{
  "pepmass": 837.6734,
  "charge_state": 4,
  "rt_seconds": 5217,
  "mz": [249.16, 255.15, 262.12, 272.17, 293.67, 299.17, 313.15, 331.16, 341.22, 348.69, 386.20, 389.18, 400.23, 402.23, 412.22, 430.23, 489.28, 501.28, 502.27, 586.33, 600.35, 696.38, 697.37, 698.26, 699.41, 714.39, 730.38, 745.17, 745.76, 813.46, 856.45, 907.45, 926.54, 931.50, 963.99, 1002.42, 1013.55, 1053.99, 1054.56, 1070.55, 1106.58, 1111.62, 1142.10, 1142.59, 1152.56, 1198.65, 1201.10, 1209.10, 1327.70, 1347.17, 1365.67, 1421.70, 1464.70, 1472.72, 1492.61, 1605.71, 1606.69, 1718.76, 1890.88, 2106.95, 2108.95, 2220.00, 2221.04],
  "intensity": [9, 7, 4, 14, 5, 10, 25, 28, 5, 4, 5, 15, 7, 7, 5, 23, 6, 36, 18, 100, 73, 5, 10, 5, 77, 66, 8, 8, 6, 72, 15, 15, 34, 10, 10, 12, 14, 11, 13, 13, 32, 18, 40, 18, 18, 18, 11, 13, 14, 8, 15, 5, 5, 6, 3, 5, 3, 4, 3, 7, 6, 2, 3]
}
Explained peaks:
  272.17 y2 +PR
  400.23 y3 +Q
  501.28 y4 +T
  600.35 y5 +V
  699.41 y6 +V
  926.54 y8 +NI
  907.45 y16 2+
  963.99 y17 2+ +I
  1152.56 y20 2+ +DDF
  1209.10 y21 2+ +L
  1347.17 y23 2+ +YI
  331.16 b3 +TTQ
  430.23 b4 +V
  1421.70 b12
  255.15 y2-NH3
  313.15 b3-H2O
  412.22 b4-H2O
  1365.67 b24-H2O 2+
  402.23 a4
  389.18 internal PQY
  730.38 internal PQYILD
Possible sequences:
1) TTQVPQYILDDFIQNDRAAECNIVVTQPR (probable, 90%)
Mods: none
Theoretical neutral mass: 3346.6616 Da
Precursor error: +0.9 ppm
Explained intensity: 41%
Bond coverage: 13 of 28
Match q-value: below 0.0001
Protein: ATP-dependent RNA helicase A (Dhx9, O70133)
Position in protein: 420-448
Order not fixed by the main ion series: T1-Q3, P5-Q6, Y7-I8, D10-F12, Q14-C21, N22-I23, P28-R29

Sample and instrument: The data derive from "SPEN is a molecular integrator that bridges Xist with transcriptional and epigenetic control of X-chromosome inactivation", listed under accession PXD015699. Source species: Mus musculus. The sample: material: nuclear extract; extract: GFP-trap immunoprecipitate. The protein sample was treated with trypsin for digestion. Measured on Q Exactive HF-X (HCD).